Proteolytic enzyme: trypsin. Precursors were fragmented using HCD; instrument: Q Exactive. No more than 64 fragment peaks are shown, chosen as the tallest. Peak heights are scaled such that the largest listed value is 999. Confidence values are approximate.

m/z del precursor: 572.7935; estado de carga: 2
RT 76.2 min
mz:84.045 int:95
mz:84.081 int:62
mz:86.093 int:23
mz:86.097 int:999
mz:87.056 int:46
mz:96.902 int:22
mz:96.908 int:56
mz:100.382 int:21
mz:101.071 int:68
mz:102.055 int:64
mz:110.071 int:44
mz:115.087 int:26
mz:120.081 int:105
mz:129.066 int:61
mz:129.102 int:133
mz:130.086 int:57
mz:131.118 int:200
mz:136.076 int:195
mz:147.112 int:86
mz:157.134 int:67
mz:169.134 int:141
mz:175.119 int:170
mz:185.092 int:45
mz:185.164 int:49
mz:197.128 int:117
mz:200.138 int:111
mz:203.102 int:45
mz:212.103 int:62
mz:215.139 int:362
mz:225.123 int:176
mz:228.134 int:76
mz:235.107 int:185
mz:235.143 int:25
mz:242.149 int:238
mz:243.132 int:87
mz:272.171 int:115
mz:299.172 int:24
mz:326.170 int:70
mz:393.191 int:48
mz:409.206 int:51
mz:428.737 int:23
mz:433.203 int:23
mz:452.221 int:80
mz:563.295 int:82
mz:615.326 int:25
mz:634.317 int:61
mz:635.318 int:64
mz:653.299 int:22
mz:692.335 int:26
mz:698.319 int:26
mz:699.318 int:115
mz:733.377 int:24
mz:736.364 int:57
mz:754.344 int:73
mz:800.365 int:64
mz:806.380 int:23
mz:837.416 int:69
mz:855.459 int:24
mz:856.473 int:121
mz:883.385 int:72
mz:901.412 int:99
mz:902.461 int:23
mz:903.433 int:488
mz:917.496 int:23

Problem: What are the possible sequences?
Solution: IQPNEGISMR [0.99]

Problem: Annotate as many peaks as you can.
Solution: 175.119: y1, 393.191: y3, 563.295: y5, 692.335: y6, 806.380: y7, 903.433: y8, 452.221: y8++, 242.149: b2, 225.123: b2-NH3, 84.045: immonium E-H2O, 86.097: immonium L/I, 87.056: immonium N, 101.071: immonium Q, 102.055: immonium E